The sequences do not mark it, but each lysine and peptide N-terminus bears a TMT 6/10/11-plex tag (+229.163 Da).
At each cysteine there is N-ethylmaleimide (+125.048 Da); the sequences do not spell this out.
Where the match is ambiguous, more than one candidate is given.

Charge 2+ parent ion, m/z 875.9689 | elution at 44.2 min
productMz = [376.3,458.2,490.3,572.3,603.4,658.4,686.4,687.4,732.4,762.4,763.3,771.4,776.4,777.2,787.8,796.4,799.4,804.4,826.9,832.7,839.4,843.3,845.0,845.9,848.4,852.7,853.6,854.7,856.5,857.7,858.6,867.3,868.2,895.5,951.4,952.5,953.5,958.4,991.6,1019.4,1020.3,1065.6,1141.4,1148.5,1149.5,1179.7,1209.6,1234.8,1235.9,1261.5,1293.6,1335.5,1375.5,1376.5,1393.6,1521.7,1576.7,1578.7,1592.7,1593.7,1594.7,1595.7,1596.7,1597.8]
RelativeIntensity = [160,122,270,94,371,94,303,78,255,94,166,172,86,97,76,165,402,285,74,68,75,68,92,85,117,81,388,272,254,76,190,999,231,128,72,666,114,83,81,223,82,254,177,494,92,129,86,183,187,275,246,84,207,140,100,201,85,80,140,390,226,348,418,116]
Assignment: CNNLGYEINK
Confidence in the match: firm, 99%
Mods: only the fixed ones
Monoisotopic mass: 1749.9126 Da
Matched intensity: 54%
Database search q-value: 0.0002
From protein: Lipoprotein lipase (Lpl, P11152)
Protein positions: 310-319
Taxon: Mus musculus
Order taken from the database: none
Peak identities: 376.3 y1 | 458.2 b1 | 490.3 y2 | 572.3 b2 | 603.4 y3 | 658.4 a3 | 686.4 b3 | 687.4 b3 isotope | 732.4 y4 | 771.4 a4 | 799.4 b4 | 839.4 b5-NH3 | 856.5 b5 | 867.3 precursor-H2O^2 | 895.5 y5 | 952.5 y6 | 953.5 y6 isotope | 1019.4 b6 | 1020.3 b6 isotope | 1065.6 y7 | 1148.5 b7 | 1149.5 b7 isotope | 1179.7 y8 | 1261.5 b8 | 1293.6 y9 | 1375.5 b9 | 1376.5 b9 isotope

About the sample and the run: Biological source: Mus musculus. The proteins were cleaved with trypsin. Fragmentation was carried out by CID, with LTQ Orbitrap Velos as the instrument. Fragment m/z values are accurate only to about 0.5.